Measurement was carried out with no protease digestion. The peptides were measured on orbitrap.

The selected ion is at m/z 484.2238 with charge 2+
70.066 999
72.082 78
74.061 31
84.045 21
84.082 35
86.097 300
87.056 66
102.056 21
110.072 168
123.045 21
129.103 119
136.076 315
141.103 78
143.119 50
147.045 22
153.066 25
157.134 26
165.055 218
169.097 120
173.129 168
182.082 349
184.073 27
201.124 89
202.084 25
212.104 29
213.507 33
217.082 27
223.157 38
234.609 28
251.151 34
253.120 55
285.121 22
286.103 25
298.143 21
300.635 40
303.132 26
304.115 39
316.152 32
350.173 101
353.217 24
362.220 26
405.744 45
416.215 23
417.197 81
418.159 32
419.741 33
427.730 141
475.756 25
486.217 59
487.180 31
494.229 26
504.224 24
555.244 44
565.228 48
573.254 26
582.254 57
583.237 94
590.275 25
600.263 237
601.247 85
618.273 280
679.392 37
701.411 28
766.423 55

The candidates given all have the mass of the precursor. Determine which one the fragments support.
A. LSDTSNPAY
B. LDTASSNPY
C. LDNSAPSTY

A fits best. Totals of matched b and y ions: 7 for A, 1 for B and 1 for C.

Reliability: very high, 99%
Explained peaks:
Imm-P	70.066
Imm-T	74.061
Imm-L/I	86.097
Imm-N	87.056
Imm-Y	136.076
int(PA-CO)	141.103
int(PA)	169.097
a_2	173.129
y_1	182.082
int(SN-H2O)	184.073
b_2	201.124
int(SN)	202.084
int(NP)	212.104
int(DT)	217.082
y_2	253.120
int(TSN-H2O)	285.121
int(SDT-H2O)	286.103
b_3-H2O	298.143
int(TSN)	303.132
int(SDT)	304.115
b_3	316.152
y_3	350.173
b_4	417.197
int(DTSN)	418.159
b_5-H2O	486.217
b_6-H2O	600.263
b_6-NH3	601.247
b_6	618.273